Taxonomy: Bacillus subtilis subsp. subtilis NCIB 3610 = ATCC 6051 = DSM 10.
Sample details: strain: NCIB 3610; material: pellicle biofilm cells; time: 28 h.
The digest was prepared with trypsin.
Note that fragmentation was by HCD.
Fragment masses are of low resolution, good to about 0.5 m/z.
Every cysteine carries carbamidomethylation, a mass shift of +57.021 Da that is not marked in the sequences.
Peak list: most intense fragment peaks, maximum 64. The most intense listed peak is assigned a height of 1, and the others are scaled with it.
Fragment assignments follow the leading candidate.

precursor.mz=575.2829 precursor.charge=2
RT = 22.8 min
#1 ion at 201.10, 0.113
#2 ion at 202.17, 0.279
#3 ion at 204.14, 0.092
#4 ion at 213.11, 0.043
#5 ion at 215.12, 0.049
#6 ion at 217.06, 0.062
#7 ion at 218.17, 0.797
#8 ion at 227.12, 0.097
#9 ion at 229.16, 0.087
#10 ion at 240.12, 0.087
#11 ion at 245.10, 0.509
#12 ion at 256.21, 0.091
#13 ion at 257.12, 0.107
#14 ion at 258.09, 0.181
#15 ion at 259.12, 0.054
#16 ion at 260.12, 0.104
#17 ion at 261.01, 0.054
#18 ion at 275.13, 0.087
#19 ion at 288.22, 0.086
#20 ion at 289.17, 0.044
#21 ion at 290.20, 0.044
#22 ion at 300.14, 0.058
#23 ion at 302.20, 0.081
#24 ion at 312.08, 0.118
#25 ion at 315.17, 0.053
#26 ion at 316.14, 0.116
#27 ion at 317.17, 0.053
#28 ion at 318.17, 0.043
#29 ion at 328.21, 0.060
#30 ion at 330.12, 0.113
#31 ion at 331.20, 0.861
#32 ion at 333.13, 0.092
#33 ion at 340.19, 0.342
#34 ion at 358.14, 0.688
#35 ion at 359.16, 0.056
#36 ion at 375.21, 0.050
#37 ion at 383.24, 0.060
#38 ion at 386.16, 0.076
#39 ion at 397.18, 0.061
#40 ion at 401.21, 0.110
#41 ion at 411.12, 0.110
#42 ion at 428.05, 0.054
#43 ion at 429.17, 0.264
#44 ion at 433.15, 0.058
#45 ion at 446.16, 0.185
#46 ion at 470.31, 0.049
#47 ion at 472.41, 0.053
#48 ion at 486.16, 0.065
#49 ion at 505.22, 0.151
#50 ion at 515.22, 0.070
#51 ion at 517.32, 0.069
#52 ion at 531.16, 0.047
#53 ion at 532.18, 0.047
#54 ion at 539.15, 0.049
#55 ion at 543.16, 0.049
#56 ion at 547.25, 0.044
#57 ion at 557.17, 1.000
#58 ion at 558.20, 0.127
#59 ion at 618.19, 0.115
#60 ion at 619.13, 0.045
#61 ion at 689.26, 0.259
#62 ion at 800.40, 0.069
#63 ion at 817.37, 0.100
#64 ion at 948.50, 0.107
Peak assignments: b2 (202.17) | y2-H2O (257.12) | y2-NH3 (258.09) | y2 (275.13) | b3-H2O (315.17) | b3-NH3 (316.14) | b3 (333.13) | y3-H2O (386.16) | a4 (433.15) | y4 (505.22) | b5-NH3 (515.22) | b5 (532.18) | y5 (618.19) | y5 isotope (619.13) | y6 (689.26) | y7-NH3 (800.40) | y7 (817.37) | y8 (948.50)
Likeliest peptide: SNMQALTEQK
How sure: 99%
Alternative assignments: none found
Modifications: none; Error: +1.5 ppm; Explained intensity: 22%; Bond coverage: 6 of 9; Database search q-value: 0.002; Protein: Dynamin-like protein A (dynA, P54159); Location: 263-272; Taxon: Bacillus subtilis; Observed mass: 1148.551 Da